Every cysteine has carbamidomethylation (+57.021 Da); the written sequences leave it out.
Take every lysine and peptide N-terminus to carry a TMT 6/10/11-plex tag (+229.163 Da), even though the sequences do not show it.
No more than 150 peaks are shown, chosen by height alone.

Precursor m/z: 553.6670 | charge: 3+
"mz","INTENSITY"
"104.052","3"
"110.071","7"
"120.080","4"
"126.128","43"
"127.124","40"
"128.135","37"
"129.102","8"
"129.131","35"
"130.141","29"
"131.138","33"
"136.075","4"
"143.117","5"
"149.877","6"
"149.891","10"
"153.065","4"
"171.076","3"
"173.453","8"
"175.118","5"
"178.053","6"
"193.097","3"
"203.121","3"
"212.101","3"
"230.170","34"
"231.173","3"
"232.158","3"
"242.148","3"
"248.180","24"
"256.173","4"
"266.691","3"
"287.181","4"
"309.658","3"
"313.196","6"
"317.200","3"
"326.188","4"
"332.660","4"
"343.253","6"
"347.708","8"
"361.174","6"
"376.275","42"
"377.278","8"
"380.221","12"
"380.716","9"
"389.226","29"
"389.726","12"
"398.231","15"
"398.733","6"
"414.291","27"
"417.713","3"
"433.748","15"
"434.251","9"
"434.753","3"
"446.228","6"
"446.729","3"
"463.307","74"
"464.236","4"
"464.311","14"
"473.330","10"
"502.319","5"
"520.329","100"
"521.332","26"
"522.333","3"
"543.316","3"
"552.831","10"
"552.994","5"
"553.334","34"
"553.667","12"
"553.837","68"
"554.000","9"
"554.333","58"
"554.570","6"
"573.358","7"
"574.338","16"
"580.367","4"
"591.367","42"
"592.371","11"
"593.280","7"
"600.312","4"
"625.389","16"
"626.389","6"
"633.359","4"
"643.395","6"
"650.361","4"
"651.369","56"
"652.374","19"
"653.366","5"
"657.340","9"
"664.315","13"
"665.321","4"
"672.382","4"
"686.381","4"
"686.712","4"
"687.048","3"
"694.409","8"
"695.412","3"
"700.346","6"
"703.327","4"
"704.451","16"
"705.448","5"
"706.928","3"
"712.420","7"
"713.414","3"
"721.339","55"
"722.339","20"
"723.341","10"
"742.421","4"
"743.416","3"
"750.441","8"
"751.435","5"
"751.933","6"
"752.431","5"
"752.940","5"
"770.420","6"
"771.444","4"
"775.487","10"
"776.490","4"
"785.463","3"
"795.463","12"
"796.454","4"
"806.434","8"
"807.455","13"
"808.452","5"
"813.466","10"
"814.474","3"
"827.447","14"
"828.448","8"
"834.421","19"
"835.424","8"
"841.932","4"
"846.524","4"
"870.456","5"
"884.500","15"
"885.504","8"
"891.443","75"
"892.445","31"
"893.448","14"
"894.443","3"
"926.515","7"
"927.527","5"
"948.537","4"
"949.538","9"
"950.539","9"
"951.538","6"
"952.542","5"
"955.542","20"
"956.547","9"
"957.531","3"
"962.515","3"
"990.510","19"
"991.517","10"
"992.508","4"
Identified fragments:
| m/z | ion |
|---|---|
| 376.275 | y1 +K |
| 463.307 | y2 +S |
| 232.158 | y2++ |
| 591.367 | y3 +Q |
| 704.451 | y4 +L |
| 775.487 | y5 +A |
| 846.524 | y6 +A |
| 343.253 | b1 +L |
| 414.291 | b2 +A |
| 625.389 | b4 +PN |
| 712.420 | b5 +S |
| 813.466 | b6 +T |
| 884.500 | b7 +A |
| 955.542 | b8 +A |
| 573.358 | y3-H2O |
| 574.338 | y3-NH3 |
| 287.181 | y3-H2O++ |
| 650.361 | y11-NH3++ |
| 694.409 | b5-H2O |
| 795.463 | b6-H2O |
| 553.667 | p+++ |
| 230.170 | whole tag |
| 126.128 | tag reporter |
| 127.124 | tag reporter |
| 128.135 | tag reporter |
| 129.131 | tag reporter |
| 130.141 | tag reporter |
| 131.138 | tag reporter |
| 231.173 | whole tag 13C |
| 377.278 | y1 13C |
| 464.311 | y2 13C |
| 554.000 | p+++ 13C |
| 592.371 | y3 13C |
| 626.389 | b4 13C |
| 695.412 | b5-H2O 13C |
| 705.448 | y4 13C |
| 776.490 | y5 13C |
| 814.474 | b6 13C |
| 885.504 | b7 13C |
| 956.547 | b8 13C |
Best hit: LAPNSTAALQSK, probability 99%
Modifications: only the fixed ones | Precursor mass error: +1.4 ppm | Intensity explained: 37% | Backbone bonds with an ion: 10 of 11 | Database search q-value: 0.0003 | Precursor neutral mass: 1657.979 Da

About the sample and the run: Source organism: Arabidopsis thaliana. Experimental condition: material: seedling. Digestion: trypsin. Fragmentation by HCD; spectra measured on Q Exactive.